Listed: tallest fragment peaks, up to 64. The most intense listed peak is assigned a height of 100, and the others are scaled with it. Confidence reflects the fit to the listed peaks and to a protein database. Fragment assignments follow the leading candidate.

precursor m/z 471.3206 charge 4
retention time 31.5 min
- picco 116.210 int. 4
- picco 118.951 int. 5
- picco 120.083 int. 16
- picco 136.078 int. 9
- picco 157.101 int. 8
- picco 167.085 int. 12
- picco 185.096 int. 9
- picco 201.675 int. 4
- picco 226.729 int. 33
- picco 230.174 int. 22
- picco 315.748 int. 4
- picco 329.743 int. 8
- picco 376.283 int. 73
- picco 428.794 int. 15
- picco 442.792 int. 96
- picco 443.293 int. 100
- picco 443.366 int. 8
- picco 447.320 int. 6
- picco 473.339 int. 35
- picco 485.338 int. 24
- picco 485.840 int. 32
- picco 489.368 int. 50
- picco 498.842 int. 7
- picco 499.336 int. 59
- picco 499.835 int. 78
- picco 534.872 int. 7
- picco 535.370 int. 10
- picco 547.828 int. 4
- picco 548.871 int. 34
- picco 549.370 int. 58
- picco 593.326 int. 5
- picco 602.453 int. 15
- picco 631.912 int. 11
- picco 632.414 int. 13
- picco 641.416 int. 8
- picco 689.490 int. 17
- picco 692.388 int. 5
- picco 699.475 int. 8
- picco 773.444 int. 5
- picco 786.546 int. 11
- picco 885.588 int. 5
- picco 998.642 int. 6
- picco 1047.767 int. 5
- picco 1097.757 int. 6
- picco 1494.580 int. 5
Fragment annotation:
  157.101 internal PS-28
  167.085 internal PS-18
  185.096 internal PS
  230.174 cleaved tag
  329.743 b(2)(2+)
  376.283 y(1)
  442.792 b(4)(2+)
  443.293 b(4)(2+)+i
  489.368 y(2)
  499.336 b(5)(2+)
  548.871 b(6)(2+)
  602.453 y(3)
  631.912 b(8)-18(2+)
  632.414 b(8)-18(2+)+i
  689.490 y(4)
  786.546 y(5)
Call: (tmt)-AK(tmt)PELVPSLLK(tmt) [50%] or (tmt)-AK(tmt)PEIVPSLLK(tmt) [50%]
Leucine and isoleucine cannot be told apart here.
Precursor neutral mass: 1881.253 Da

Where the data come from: Sampled organism(s): Arabidopsis thaliana. The sample: material: whole seedlings. Protein digestion was performed with trypsin. Acquisition: HCD on Q Exactive.